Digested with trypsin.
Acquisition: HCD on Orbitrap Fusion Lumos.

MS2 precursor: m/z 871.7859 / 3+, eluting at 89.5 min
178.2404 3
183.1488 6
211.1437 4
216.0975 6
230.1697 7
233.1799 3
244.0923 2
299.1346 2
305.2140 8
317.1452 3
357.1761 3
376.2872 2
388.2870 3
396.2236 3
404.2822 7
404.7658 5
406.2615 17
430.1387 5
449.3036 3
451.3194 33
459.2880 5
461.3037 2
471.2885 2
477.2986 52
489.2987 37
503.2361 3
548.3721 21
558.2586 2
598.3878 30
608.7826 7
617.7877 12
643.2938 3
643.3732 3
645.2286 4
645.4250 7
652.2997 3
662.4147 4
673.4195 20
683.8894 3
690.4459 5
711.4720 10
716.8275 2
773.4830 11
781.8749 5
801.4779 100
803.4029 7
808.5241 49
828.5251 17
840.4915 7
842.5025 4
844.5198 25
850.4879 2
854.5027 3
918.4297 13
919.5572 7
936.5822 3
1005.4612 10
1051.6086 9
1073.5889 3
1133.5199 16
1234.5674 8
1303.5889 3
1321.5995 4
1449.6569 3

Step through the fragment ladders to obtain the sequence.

The uncharged mass of the precursor at m/z 871.7859 (3+) is 2612.336 Da.

Stepping through the y ions from the C-terminus, beginning from water plus a proton (19.018):
y1 451.3194: +432.3016 = K(+304.21)
y2 598.3878: +147.0684 = F
y3 711.4720: +113.0842 = L/I
y4 808.5241: +97.0521 = P
y5 936.5822: +128.0581 = Q
y6 1051.6086: +115.0264 = D
Going from the last y ion to the whole peptide (MH+): 1561.73 = an unassigned stretch

Series: b; read from: N-terminus; start: a proton (1.007):
b2 489.2987: +488.2914 = a gap that could be P + S, after taking off the terminal +304.21
b4 643.3732: +154.0745 = a gap that could be G + P
b5 803.4029: +160.0297 = C(+57.02)
b6 918.4297: +115.0268 = D
b7 1005.4612: +87.0315 = S
b8 1133.5199: +128.0587 = Q
b9 1234.5674: +101.0475 = T
b10 1321.5995: +87.0321 = S
b11 1449.6569: +128.0574 = Q

Joining the ladders at b 1449.6569 and y 1051.6086: 113.08 = L/I

Result: (488.2914 Da)(154.0745 Da)C[Carbamidomethyl]DSQTSQLDQPLFK[TMTpro], incomplete where a mass is shown. Each L may be isoleucine.

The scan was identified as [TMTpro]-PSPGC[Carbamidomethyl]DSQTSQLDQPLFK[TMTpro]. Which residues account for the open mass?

488.2914: [TMTpro]-PS, 488.292 by calculation
154.0745: PG, 154.074 by calculation
Peptide mass: 2612.340 Da (calculated).

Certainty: high, 99%
Assignments: 808.52 y(4), 489.30 b(2), 451.32 y(1), 598.39 y(2), 1133.52 b(8), 918.43 b(6), 711.47 y(3), 1005.46 b(7), 1051.61 y(6), 305.21 cleaved tag, 1234.57 b(9), 919.56 y(5)-NH3, 803.40 b(5), 430.14 int. PGC[Carbamidomethyl]D, 404.77 y(4)++, 1321.60 b(10), 645.23 int. PGC[Carbamidomethyl]DSQ, 643.37 b(4), 936.58 y(5), 1449.66 b(11), 357.18 int. QLD, 317.15 int. SQT, 1303.59 b(10)-H2O, 299.13 int. SQT-H2O, 461.30 a(2), 471.29 b(2)-H2O